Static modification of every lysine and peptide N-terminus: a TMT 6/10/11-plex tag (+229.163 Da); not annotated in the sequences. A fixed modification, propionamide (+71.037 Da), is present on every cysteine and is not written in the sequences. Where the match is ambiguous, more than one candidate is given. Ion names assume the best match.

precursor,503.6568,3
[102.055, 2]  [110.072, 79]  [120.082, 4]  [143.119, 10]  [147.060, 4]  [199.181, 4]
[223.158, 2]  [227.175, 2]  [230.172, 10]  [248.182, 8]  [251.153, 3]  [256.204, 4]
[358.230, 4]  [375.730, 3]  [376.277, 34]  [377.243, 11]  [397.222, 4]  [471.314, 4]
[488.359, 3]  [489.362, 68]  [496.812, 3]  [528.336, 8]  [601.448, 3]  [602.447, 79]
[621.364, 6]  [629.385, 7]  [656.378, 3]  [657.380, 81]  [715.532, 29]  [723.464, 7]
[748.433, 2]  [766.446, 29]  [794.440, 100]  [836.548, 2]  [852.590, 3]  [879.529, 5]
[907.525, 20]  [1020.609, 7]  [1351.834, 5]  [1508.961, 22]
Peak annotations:
102.055: imm(E)
110.072: imm(H)
199.181: internal LL-CO
223.158: internal HL-CO
227.175: internal LL
230.172: tag ion
251.153: internal HL
358.230: b1
376.277: y1
471.314: b2
489.362: y2
528.336: b3
602.447: y3
629.385: a4
657.380: b4
715.532: y4
766.446: a5
794.440: b5
852.590: y5
879.529: a6
907.525: b6
1020.609: b7
1508.961: p
Possible sequences:
#1 QIGEHLLLK, probability 0.99
Elemental formula: C64[13C]8H123N15[15N]2O17
Calculated monoisotopic mass: 1507.9492 Da
Share of listed intensity explained: 88%
Protein match: Mitochondrial outer membrane protein SLC25A46 (Slc25a46, Q9CQS4)
Residues: 198-206
Neutral mass: 1507.949 Da
Residues whose order the peaks leave open: none

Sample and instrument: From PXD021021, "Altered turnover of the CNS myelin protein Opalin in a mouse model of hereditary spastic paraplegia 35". Species: Mus musculus. Sample details: material: brain myelin; mixed conditions: wild type and FA2H knockout at 6, 13 and 17 months. Digestion: trypsin. Instrument | LTQ Orbitrap Velos. Peaks come from MaxQuant's processed lists, in which most multiply charged fragments are given as 1+.